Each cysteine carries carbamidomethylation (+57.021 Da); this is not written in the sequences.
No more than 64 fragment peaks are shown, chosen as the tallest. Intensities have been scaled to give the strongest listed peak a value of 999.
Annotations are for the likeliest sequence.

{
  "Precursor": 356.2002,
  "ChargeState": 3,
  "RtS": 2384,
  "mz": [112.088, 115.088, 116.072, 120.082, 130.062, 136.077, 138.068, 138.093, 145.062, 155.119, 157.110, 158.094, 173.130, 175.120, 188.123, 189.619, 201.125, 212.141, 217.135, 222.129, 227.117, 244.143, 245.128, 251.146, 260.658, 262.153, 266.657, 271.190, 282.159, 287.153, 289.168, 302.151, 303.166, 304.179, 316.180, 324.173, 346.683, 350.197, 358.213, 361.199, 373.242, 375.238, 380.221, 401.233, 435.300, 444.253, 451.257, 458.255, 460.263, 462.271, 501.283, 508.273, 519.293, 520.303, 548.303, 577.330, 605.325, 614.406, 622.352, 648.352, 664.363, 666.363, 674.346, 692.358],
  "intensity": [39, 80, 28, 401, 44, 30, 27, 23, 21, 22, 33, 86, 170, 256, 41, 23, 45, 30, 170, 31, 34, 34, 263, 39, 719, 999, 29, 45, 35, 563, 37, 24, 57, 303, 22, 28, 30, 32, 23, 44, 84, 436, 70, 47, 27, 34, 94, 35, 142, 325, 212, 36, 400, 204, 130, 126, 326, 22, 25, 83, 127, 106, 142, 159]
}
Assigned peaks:
112.088 R-NH3 immonium
120.082 F immonium
145.062 internal-GS
157.110 y1-H2O
158.094 y1-NH3
173.130 internal-SI-CO
175.120 y1
188.123 y3++
201.125 internal-SI
244.143 y2-H2O
245.128 y2-NH3
251.146 y5-H2O++
262.153 y2
287.153 b2-NH3
302.151 internal-PFG
303.166 b5++
304.179 b2
346.683 b6++
350.197 parent-H2O+++
358.213 y3-NH3
373.242 a3
375.238 y3
401.233 b3
451.257 y8-H2O++
458.255 internal-RPFG
460.263 y8++
462.271 y4
501.283 y5-H2O
519.293 y5
548.303 b4
577.330 a5
605.325 b5
648.352 y6-H2O
664.363 a6
666.363 y6
674.346 b6-H2O
692.358 b6
Candidate peptides:
1. FRPFGSISR	0.99
Chemical formula: C49H75N15O12 | Calculated monoisotopic mass: 1065.5720 Da | Error: +6.4 ppm | Explained intensity: 77% | Bonds covered: 8 of 8 | From protein: Eukaryotic translation initiation factor 3 subunit G (EIF3G, O75821) | Location: 259-267 | Precursor neutral mass: 1065.579 Da

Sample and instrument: Organism of origin: Homo sapiens. Method used for fragmentation: HCD.